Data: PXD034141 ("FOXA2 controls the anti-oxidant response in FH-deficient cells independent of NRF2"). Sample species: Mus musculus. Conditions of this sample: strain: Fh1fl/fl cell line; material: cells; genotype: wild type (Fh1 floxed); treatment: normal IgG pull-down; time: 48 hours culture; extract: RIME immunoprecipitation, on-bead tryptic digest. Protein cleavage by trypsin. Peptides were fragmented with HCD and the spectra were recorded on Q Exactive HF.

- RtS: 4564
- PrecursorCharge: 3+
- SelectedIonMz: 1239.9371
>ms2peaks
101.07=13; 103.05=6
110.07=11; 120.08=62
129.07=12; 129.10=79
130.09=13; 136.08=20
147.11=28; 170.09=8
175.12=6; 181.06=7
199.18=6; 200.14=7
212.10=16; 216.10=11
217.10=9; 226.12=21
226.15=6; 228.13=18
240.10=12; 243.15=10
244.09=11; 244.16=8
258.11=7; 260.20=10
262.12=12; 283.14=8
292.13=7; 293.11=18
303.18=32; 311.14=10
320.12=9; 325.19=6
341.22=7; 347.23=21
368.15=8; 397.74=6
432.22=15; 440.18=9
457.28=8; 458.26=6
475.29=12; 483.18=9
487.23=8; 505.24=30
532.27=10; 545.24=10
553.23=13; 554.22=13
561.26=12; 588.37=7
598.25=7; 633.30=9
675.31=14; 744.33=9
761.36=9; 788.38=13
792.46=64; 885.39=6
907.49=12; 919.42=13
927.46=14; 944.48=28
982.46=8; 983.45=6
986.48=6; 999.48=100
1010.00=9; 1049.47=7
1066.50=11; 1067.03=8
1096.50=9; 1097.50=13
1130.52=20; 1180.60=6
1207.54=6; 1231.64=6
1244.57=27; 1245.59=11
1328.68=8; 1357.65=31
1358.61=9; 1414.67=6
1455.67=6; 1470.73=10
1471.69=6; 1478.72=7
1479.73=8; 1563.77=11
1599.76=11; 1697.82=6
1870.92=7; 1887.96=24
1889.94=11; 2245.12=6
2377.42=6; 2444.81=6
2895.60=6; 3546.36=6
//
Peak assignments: 101.07 = immonium Q | 120.08 = immonium F | 129.10 = y1-H2O+ | 130.09 = y1-NH3+ | 136.08 = immonium Y | 147.11 = y1+ | 260.20 = y2+ | 262.12 = b2+ | 320.12 = internal N[Deamidated]GF | 325.19 = internal PNL | 341.22 = internal ILN | 347.23 = y3+ | 440.18 = internal FYE | 457.28 = y4-H2O+ | 458.26 = y4-NH3+ | 475.29 = y4+ | 487.23 = b4-H2O+ | 505.24 = b4+ | 588.37 = y5+ | 633.30 = b5+ | 744.33 = b6-NH3+ | 761.36 = b6+ | 792.46 = y7+ | 907.49 = y8+ | 919.42 = b8+ | 944.48 = y16++ | 1010.00 = y17++ | 1049.47 = b9-NH3+ | 1066.50 = b9+ | 1067.03 = y18++ | 1358.61 = b11+ | 1471.69 = b12+ | 1478.72 = y25++ | 1563.77 = y13+ | 1870.92 = y16-NH3+ | 1887.96 = y16+
Call: FNKDQQSAFYEILNMPNLNEEQRN[Deamidated]GFIQSLK with an M+1 precursor
P(correct): 85%
Other candidates: none
Modified residues: deamidation on N24
Molecular formula: C164H250N44O53S
Calculated monoisotopic mass: 3715.7941 Da
Matched intensity: 44%
Order not shown by the fragments: F1-N2, K3-D4, S7-A8, Y10-E11, P16-L18, N19-R23, G25-F26